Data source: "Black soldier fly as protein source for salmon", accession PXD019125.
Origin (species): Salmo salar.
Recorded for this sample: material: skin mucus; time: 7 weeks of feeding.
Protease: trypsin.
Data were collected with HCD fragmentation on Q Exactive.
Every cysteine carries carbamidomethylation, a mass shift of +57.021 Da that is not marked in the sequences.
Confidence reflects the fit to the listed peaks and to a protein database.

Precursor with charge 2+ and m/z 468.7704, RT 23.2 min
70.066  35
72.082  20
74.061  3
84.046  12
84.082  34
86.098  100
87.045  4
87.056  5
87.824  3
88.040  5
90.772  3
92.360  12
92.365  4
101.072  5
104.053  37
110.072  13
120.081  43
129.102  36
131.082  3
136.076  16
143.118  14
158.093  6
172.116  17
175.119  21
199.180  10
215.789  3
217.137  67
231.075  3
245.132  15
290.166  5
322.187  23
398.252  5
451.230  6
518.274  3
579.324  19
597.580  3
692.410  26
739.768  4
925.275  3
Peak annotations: 175.119 is y1; 322.187 is y2; 451.230 is y3; 579.324 is y4; 290.166 is y4^2; 692.410 is y5; 245.132 is b2; 158.093 is y1-17; 217.137 is a2; 84.046 is immonium E-18; 84.082 is immonium K-17; 86.098 is immonium L/I; 104.053 is immonium M; 120.081 is immonium F
Top candidate: MLIKEFR [75%]; or MIIKEFR [25%]
Neutral mass: 935.526 Da